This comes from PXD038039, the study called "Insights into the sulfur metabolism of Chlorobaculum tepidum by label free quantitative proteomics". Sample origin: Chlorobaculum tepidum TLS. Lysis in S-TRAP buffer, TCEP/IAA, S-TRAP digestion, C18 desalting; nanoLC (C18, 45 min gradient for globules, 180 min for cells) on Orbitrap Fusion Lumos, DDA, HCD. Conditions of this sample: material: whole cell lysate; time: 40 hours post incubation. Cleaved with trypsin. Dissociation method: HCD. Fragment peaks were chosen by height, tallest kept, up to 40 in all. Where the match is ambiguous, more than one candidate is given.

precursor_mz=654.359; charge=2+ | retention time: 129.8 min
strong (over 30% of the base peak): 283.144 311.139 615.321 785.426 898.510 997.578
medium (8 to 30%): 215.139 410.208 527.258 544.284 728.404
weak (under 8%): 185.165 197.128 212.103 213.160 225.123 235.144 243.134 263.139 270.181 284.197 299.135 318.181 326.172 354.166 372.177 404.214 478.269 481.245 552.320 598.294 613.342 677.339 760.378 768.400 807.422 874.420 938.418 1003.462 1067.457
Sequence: FYVLGLAPNSAR
Probability correct: 0.99
Elemental formula: C61H94N16O16
Calculated mass: 1306.7034 Da
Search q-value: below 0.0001
Taxon: Chlorobaculum tepidum
Observed mass: 1306.703 Da
Annotated peaks: y5 (544.284), y6 (615.321), y7 (728.404), y8 (785.426), y9 (898.510), y10 (997.578), b2 (311.139), b3 (410.208), y5-NH3 (527.258), y6-NH3 (598.294), y8-NH3 (768.400), a2 (283.144), int(VL-CO) (185.165), int(PN) (212.103), int(VL) (213.160), int(YV-CO) (235.144), int(YV) (263.139), int(VLG) (270.181), int(LGL) (284.197), int(PNS) (299.135)